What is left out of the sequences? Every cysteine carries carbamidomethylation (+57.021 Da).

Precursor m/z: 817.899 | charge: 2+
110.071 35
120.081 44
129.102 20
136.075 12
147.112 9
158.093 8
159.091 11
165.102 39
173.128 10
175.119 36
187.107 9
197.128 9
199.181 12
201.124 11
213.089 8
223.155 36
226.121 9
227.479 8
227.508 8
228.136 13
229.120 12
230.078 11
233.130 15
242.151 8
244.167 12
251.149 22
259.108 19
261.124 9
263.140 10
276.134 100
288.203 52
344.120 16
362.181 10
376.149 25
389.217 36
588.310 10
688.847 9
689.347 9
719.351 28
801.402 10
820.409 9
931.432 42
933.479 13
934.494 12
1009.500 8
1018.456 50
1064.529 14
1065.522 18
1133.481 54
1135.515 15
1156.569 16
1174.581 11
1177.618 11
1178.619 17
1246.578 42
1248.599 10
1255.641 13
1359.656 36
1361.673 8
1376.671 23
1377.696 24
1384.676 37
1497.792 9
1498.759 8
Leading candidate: FQLLDSPDMGQDIR
Confidence: high
Calculated mass: 1633.7770 Da; Explained intensity: 46%; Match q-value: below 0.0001; Protein: Protein-glutamine gamma-glutamyltransferase 5 (TGM5, A0AAA9TKV1); Position in protein: 521-534; Neutral mass: 1633.783 Da; Order not shown by the fragments: F1-Q2, P7-D8, G10-D12
Fragment ions:
276.13,b2
1133.48,y10
288.20,y2
1018.46,y9
120.08,imm F
1246.58,y11
931.43,y8
175.12,y1
1359.66,y12
389.22,b3
719.35,y6
259.11,b2-NH3
229.12,internal LD
201.12,internal LD-CO
588.31,y5
242.15,internal QL
158.09,y1-NH3
Apparently also in the isolation window: NDGGLLMIDSETAGIK (2+, m/z 817.41): y1 147.11, b2 230.08, b4 344.12, y8 820.41, y10 1064.53, y11 1177.62

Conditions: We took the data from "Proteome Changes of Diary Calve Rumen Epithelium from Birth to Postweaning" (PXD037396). Sample origin: Bos taurus. The sample: strain: Holstein; material: rumen epithelium. Enzyme: trypsin. Instrument: Q Exactive HF, HCD.